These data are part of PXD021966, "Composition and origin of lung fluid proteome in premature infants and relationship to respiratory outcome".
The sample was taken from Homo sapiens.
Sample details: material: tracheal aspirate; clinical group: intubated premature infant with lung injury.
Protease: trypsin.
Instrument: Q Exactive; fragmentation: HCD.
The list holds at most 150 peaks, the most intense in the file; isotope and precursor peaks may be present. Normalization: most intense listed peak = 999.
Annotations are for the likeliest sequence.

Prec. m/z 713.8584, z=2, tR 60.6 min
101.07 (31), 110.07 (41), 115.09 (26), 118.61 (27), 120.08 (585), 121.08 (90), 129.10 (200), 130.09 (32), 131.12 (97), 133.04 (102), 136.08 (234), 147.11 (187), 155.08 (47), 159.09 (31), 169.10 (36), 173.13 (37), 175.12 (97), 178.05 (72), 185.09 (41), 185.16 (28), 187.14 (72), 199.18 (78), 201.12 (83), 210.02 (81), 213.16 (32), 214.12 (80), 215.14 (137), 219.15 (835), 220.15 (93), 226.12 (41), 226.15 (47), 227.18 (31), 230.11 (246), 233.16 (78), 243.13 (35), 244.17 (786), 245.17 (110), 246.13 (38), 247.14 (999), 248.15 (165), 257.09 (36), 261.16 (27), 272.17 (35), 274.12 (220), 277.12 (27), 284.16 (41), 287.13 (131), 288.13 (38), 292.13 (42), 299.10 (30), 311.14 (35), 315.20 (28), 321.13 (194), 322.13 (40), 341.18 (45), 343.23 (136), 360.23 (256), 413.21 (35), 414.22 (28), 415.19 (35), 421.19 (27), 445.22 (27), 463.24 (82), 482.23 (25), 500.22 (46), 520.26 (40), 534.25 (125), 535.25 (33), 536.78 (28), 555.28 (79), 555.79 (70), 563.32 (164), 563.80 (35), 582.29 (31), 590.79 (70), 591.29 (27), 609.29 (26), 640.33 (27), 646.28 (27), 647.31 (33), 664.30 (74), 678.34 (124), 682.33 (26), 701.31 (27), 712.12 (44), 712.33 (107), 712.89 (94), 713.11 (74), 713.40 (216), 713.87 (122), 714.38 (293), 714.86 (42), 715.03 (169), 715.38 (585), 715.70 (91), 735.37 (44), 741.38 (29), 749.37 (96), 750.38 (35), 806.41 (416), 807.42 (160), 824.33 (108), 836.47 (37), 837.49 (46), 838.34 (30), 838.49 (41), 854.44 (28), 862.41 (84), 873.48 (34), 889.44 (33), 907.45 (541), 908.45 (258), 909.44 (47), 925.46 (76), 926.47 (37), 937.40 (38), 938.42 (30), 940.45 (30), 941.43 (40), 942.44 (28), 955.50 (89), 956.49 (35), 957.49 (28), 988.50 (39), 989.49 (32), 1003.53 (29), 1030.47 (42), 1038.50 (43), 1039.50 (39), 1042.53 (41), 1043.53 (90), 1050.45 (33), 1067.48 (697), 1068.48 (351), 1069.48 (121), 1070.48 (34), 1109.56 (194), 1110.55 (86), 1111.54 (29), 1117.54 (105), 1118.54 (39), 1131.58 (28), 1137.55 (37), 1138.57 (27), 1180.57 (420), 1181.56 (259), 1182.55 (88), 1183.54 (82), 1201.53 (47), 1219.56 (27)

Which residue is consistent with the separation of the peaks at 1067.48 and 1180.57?
That is a gap of 113.09, so it matches leucine or isoleucine (L/I) (residue mass 113.08).

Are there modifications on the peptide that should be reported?
Yes, it bears carbamidomethylation on C4.

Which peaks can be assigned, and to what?
- y1+, 147.11
- y2+, 244.17
- y3+, 343.23
- y5+, 563.32
- y8+, 806.41
- y9+, 907.45
- y10+, 1067.48
- y10++, 534.25
- y11+, 1180.57
- y11++, 590.79
- b2+, 247.14
- b3+, 360.23
- b4+, 520.26
- b6+, 678.34
- b7+, 749.37
- b11+, 1183.54
- y1-H2O+, 129.10
- y1-NH3+, 130.09
- y2-H2O+, 226.15
- y9-H2O+, 889.44
- y9-H2O++, 445.22
- y10-NH3+, 1050.45
- a2+, 219.15
- internal TGA, 230.11
- internal FL-CO, 233.16
- internal LC(+57.02)-CO, 246.13
- internal FL, 261.16
- internal LC(+57.02), 274.12
- internal FLC(+57.02), 421.19
- F immonium, 120.08
- C(cam) immonium, 133.04
- Y immonium, 136.08
- F immonium M+1, 121.08
- a2+ M+1, 220.15
- y2+ M+1, 245.17
- b2+ M+1, 248.15
- y11++ M+1, 591.29
- b7+ M+1, 750.38
- y8+ M+1, 807.42
- y9+ M+1, 908.45
- y10+ M+1, 1068.48
- y10+ M+2, 1069.48
- y10+ M+3, 1070.48

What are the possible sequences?
VFLC(+57.02)TGADGYVPK (confident)

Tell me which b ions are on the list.
b2, b3, b4, b6, b7 and b11.